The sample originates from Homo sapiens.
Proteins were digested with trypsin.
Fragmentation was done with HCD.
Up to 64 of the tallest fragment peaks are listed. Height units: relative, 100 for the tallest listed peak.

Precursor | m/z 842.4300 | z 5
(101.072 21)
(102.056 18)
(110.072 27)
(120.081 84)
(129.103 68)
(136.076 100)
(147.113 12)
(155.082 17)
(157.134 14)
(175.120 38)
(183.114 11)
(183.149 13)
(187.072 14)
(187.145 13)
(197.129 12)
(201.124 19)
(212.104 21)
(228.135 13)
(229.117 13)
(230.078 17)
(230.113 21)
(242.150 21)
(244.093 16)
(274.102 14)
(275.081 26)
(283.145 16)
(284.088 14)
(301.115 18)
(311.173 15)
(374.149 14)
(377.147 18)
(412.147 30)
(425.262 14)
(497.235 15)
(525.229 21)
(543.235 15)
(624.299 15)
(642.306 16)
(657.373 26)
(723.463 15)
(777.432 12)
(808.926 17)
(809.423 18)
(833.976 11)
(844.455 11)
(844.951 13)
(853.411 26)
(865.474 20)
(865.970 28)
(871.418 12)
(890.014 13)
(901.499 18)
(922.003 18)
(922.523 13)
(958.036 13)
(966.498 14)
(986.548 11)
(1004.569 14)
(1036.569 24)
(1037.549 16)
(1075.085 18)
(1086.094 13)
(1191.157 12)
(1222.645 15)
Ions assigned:
imm Q: 101.072
a1: 102.056
imm H: 110.072
imm F: 120.081
imm Y: 136.076
y1: 175.120
internal VT-18: 183.114
b2: 187.072
internal VT: 201.124
internal TQ-18: 212.104
internal NL: 228.135
internal EV: 229.117
internal DN: 230.078
internal TQ: 230.113
internal QI: 242.150
internal DQ: 244.093
a3: 274.102
b3-18: 284.088
internal GDQ: 301.115
internal FDN: 377.147
b4-18: 412.147
y3: 425.262
b5-18: 525.229
b5: 543.235
b6-18: 624.299
b6: 642.306
y6: 723.463
y14^2: 808.926
y14^2 M+1: 809.423
b9-18: 853.411
y15^2: 865.474
y15^2 M+1: 865.970
b9: 871.418
y16-64^2: 890.014
y16^2: 922.003
b10-18: 966.498
y18-64^2: 1004.569
y18^2: 1036.569
y19^2: 1086.094
y22^2: 1222.645
What it could be: {"EGDQIVGATIYFDNLQSGEVTQLLNTM[Oxidation]GHHTVGLKLHR": "fairly confident, 90%"}
PTMs: oxidation on M27
Molecular formula: C183H291N53O59S
Precursor error: +0.4 ppm
Matched intensity: 68%
Species: Homo sapiens
Neutral mass: 4207.114 Da
Order not shown by the fragments: E1-G2, D3-I5, G7-T9, I10-Q16, S17-E19, T21-Q22, N25-V32, G33-K35, L36-H37